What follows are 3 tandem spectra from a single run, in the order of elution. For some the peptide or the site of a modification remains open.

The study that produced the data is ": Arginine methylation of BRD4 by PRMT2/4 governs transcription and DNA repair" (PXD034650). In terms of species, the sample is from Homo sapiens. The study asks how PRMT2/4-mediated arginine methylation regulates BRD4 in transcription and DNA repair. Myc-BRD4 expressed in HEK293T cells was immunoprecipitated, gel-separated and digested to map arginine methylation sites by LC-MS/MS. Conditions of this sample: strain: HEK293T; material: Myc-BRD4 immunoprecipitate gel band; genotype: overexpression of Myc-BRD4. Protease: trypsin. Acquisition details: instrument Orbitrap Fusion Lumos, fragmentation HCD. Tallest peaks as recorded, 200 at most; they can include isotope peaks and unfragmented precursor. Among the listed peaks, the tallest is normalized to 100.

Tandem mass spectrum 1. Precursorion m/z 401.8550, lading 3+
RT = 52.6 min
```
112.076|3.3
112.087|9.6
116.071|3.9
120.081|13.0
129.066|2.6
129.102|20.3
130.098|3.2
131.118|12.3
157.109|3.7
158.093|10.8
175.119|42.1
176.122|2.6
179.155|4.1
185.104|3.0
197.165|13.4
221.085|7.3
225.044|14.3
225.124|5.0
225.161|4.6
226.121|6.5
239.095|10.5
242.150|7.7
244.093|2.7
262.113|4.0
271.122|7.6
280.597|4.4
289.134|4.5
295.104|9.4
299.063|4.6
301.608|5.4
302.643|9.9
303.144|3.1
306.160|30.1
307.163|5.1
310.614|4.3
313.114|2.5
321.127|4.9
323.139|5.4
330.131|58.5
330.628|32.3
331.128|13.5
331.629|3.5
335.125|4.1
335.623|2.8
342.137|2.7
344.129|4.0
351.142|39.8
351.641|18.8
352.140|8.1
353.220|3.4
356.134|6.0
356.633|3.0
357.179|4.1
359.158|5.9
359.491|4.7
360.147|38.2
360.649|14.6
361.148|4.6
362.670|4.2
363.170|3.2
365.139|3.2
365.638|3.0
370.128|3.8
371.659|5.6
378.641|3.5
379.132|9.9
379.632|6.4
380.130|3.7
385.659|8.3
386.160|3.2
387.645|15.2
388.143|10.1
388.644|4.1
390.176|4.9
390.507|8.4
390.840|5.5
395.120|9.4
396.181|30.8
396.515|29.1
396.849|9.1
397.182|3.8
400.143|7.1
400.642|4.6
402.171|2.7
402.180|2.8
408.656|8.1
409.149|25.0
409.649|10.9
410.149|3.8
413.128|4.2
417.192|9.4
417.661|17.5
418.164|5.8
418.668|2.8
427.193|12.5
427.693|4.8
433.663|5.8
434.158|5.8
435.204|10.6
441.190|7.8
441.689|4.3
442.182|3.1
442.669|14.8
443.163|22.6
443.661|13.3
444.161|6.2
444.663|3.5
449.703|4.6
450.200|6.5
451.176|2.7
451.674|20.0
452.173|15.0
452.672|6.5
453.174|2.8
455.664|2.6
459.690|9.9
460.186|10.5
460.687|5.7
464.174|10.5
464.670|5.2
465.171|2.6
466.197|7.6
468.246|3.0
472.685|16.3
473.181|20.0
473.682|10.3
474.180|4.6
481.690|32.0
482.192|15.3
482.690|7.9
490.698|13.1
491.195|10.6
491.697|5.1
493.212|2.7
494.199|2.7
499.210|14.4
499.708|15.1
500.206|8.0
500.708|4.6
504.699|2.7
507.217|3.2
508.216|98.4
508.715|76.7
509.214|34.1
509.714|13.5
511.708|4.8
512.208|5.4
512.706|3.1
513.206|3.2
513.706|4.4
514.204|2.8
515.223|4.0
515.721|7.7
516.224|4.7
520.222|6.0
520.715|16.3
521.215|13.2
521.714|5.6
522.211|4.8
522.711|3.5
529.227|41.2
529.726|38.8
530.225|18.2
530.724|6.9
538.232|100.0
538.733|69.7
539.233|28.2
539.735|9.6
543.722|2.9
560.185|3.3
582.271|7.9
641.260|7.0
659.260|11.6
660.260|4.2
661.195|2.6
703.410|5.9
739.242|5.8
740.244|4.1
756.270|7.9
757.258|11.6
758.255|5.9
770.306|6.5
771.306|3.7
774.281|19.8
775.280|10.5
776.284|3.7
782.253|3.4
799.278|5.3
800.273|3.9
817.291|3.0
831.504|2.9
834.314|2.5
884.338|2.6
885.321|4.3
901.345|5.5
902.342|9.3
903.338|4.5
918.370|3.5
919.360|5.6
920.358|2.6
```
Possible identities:
1) KLQDVFEMR with a calcium ion in place of two protons (+37.947 Da); the site is not settled	high
Ions assigned: 538.232: y_8 2+; 538.733: y_8 2+ isotope; 175.119: y_1; 529.227: y_8-H2O 2+; 529.726: y_8-H2O 2+ isotope; 481.690: y_7 2+; 396.181: precursor-NH3 3+; 306.160: y_2; 396.515: precursor-NH3 3+ isotope; 539.233: y_8 2+ 2nd isotope; 409.149: y_6-NH3 2+; 473.181: y_7-NH3 2+; 530.225: y_8-H2O 2+ 2nd isotope; 417.661: y_6 2+; 472.685: y_7-H2O 2+; 482.192: y_7 2+ isotope; 120.081: immonium F; 409.649: y_6-NH3 2+ isotope; 158.093: y_1-NH3; 435.204: y_3; 473.682: y_7-NH3 2+ isotope; 302.643: b_5-H2O 2+; 112.087: immonium R-NH3; 539.735: y_8 2+ 3rd isotope; 417.192: y_3-H2O; 396.849: precursor-NH3 3+ 2nd isotope; 408.656: y_6-H2O 2+; 582.271: y_4; 482.690: y_7 2+ 2nd isotope; 441.190: b_7-NH3 2+; 530.724: y_8-H2O 2+ 3rd isotope; 359.158: y_8 3+; 418.164: y_6 2+ isotope; 307.163: y_2 isotope; 359.491: y_8 3+ isotope; 225.161: b_2-NH3; 449.703: b_7 2+; 474.180: y_7-NH3 2+ 2nd isotope; 289.134: y_2-NH3; 441.689: b_7-NH3 2+ isotope; 262.113: b_4 2+; 515.223: b_8 2+; 410.149: y_6-NH3 2+ 2nd isotope; 397.182: precursor-NH3 3+ 3rd isotope; 157.109: y_1-H2O; 353.220: b_3-NH3; 303.144: b_5-H2O 2+ isotope; 817.291: y_6-NH3; 418.668: y_6 2+ 2nd isotope; 176.122: y_1 isotope; 834.314: y_6

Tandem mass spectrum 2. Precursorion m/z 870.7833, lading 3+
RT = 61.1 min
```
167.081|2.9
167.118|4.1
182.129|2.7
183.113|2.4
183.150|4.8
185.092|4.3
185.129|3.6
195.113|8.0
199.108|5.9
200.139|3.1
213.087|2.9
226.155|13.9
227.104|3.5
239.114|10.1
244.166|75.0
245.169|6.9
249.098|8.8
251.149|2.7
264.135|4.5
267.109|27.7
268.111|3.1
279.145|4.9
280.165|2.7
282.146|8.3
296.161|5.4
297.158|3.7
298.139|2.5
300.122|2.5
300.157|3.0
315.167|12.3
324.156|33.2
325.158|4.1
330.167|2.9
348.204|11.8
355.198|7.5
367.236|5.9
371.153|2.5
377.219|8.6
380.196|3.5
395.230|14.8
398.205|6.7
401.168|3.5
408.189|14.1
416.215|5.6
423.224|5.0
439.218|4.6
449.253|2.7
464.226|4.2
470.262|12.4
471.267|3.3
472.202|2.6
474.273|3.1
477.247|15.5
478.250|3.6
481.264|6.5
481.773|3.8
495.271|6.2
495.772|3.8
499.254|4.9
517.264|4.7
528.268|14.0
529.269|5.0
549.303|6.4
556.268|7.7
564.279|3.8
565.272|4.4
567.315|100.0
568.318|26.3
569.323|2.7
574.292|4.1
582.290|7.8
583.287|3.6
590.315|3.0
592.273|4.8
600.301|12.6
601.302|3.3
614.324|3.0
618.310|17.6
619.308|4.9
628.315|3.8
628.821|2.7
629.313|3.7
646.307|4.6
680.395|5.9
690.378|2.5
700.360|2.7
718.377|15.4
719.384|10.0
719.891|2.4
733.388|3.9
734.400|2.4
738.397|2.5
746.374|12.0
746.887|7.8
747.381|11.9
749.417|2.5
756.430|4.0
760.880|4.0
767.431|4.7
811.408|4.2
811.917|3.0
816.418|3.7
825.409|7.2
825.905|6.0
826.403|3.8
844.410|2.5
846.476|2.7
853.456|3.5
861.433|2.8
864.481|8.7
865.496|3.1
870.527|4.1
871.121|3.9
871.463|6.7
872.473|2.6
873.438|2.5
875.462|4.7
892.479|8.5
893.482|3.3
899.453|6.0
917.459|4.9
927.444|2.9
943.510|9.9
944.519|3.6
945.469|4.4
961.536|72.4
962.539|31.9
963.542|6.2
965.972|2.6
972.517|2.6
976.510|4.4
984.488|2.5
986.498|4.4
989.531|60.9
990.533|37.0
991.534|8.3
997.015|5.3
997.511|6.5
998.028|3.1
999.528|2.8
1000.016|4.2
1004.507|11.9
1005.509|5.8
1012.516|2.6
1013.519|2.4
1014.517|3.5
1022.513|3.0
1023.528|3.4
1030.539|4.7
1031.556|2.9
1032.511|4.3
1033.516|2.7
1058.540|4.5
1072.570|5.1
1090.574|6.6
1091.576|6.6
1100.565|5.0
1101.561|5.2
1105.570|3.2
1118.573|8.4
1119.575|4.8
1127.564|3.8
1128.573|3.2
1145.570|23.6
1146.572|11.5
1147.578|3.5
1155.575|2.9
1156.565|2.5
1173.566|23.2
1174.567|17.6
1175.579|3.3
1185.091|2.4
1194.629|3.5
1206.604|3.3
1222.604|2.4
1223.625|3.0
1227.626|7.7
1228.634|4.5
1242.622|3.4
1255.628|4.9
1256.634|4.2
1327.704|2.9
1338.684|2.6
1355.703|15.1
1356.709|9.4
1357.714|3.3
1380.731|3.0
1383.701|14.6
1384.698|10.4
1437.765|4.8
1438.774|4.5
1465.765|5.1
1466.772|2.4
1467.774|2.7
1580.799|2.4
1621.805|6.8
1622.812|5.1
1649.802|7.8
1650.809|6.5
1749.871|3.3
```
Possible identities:
1) KADTTTPTTIDPIHEPPS[+27.9949]LPPEPK	low
Ions assigned: 567.315: y_5; 244.166: y_2; 989.531: y_9; 990.533: y_9 isotope; 324.156: int. EPP; 267.109: int. HE; 568.318: y_5 isotope; 1145.570: b_11; 618.310: b_6; 477.247: int. PIHE; 1355.703: b_13; 528.268: int. PTTID; 226.155: y_2-H2O; 600.301: b_6-H2O; 470.262: y_4; 315.167: b_3; 348.204: int. PIH; 1146.572: b_11 isotope; 239.114: int. HE-CO; 1356.709: b_13 isotope; 249.098: int. HE-H2O; 892.479: y_8; 1118.573: y_10; 282.146: int. TTP-H2O; 991.534: y_9 2nd isotope; 195.113: int. PP; 746.887: b_14 2+; 355.198: y_3-H2O; 245.169: y_2 isotope; 1621.805: b_15; 398.205: b_4-H2O; 997.511: y_18 2+ isotope; 549.303: y_5-H2O; 495.271: y_9 2+; 899.453: b_9-H2O; 680.395: y_6; 199.108: int. TP; 416.215: b_4; 997.015: y_18 2+; 1101.561: y_10-H2O isotope; 1622.812: b_15 isotope; 1465.765: y_13; 423.224: int. PPS[+27.9949]L; 1100.565: y_10-H2O; 529.269: int. PTTID isotope; 619.308: b_6 isotope; 917.459: b_9; 1255.628: y_11; 499.254: b_5-H2O; 1119.575: y_10 isotope; 517.264: b_5; 1030.539: b_10; 875.462: y_8-NH3; 185.092: int. DP-CO; 811.408: b_15 2+; 1256.634: y_11 isotope; 325.158: int. EPP isotope; 167.118: int. PP-CO; 733.388: y_13 2+; 495.772: y_9 2+ isotope; 1127.564: b_11-H2O; 628.315: y_11 2+; 564.279: b_11-H2O 2+; 297.158: b_3-H2O; 816.418: b_8; 478.250: int. PIHE isotope; 1147.578: b_11 2nd isotope; 380.196: int. IHE; 227.104: int. EP; 1242.622: b_12; 893.482: y_8 isotope; 1357.714: b_13 2nd isotope; 601.302: b_6-H2O isotope; 471.267: y_4 isotope; 1128.573: b_11-H2O isotope; 200.139: b_2; 268.111: int. HE isotope; 811.917: b_15 2+ isotope; 590.315: a_6; 1022.513: b_19 2+; 1223.625: b_23-H2O 2+; 300.157: int. TTP; 1327.704: a_13; 213.087: int. DP; 330.167: int. TID; 251.149: int. IH; 182.129: b_2-H2O; 628.821: y_11 2+ isotope; 1467.774: y_13 2nd isotope; 569.323: y_5 2nd isotope; 1338.684: b_13-NH3; 965.972: b_18 2+; 298.139: b_3-NH3; 1466.772: y_13 isotope; 183.113: b_2-NH3; 1580.799: y_14

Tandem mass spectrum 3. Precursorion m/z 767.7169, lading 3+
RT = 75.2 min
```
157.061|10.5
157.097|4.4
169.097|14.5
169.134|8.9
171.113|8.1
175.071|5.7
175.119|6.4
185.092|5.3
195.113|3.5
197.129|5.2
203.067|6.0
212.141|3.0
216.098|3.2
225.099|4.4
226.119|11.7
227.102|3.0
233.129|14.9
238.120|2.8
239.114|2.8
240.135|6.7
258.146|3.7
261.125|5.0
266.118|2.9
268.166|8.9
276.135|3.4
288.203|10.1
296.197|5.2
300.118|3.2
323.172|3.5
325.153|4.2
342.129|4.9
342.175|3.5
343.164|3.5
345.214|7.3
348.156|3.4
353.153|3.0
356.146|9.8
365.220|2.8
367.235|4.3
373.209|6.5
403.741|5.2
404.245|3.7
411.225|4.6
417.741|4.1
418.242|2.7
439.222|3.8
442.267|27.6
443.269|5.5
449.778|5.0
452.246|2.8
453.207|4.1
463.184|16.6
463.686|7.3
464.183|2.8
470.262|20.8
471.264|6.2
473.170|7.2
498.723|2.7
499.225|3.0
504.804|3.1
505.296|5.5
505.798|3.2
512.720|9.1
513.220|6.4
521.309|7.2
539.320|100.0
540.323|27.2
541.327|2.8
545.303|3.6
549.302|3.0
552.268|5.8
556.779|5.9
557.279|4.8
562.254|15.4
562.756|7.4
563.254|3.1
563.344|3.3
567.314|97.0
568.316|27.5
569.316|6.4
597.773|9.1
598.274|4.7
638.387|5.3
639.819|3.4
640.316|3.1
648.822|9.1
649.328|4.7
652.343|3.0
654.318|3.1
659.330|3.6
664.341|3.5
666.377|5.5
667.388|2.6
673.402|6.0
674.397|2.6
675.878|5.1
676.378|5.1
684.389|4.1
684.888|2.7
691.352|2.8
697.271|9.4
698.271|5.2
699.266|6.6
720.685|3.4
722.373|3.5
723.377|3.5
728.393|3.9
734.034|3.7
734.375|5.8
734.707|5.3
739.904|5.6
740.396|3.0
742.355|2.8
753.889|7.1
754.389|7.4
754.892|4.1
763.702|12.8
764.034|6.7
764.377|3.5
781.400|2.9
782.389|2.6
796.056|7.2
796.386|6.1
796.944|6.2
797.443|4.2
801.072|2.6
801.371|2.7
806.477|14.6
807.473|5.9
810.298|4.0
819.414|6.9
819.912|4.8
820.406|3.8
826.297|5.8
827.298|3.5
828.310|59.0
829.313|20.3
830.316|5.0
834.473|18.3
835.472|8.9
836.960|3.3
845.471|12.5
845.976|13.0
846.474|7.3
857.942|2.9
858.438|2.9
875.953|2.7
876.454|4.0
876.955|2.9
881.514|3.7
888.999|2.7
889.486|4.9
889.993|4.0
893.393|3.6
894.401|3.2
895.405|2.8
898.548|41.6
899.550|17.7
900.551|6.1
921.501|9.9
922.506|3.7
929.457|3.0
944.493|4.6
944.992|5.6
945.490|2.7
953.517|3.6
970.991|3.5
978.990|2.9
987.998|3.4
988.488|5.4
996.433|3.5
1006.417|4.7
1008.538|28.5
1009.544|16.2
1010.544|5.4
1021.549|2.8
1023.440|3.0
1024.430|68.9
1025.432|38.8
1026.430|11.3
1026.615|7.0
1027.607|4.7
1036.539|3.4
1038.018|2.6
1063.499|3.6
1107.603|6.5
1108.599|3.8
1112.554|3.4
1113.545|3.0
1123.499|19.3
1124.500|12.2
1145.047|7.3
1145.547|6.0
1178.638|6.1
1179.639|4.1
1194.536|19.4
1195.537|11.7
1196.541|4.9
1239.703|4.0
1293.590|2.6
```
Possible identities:
1) MPDEPEEPVVAVSS[+27.9949]PAVPPPTK	low
2) MPDEPEEPVVAVSSPAVPPPTK[+27.9949]	very low
3) MPDEPEEPVVAVSSPAVPPPT[+27.9949]K	very low
Localization is not certain.
Ions assigned (top candidate): 539.320: y_5; 1024.430: b_9; 828.310: b_7; 1025.432: b_9 isotope; 1008.538: y_10; 442.267: y_4; 540.323: y_5 isotope; 829.313: b_7 isotope; 1194.536: b_11; 1123.499: b_10; 1009.544: y_10 isotope; 806.477: y_8; 1124.500: b_10 isotope; 1195.537: b_11 isotope; 1026.430: b_9 2nd isotope; 921.501: y_9; 356.146: int. EPE; 697.271: int. PDEPEE; 268.166: int. PAV; 345.214: y_3; 521.309: y_5-H2O; 473.170: b_4; 240.135: int. AVS-H2O; 699.266: b_6; 1107.603: y_11; 1178.638: y_12; 807.473: y_8 isotope; 552.268: int. PEEPV; 443.269: y_4 isotope; 1010.544: y_10 2nd isotope; 638.387: y_6; 296.197: int. PVV; 403.741: y_8 2+; 698.271: int. PDEPEE isotope; 830.316: b_7 2nd isotope; 342.129: int. PDE; 1196.541: b_11 2nd isotope; 1006.417: b_9-H2O; 367.235: int. PVVA; 1179.639: y_12 isotope; 810.298: b_7-H2O; 1108.599: y_11 isotope; 404.245: y_8 2+ isotope; 922.506: y_9 isotope; 258.146: int. AVS; 545.303: y_11-H2O 2+; 970.991: y_19-NH3 2+; 996.433: a_9; 300.118: int. SS[+27.9949]P; 858.438: y_17-NH3 2+ isotope; 857.942: y_17-NH3 2+; 365.220: int. PAVP; 452.246: y_9-H2O 2+; 541.327: y_5 2nd isotope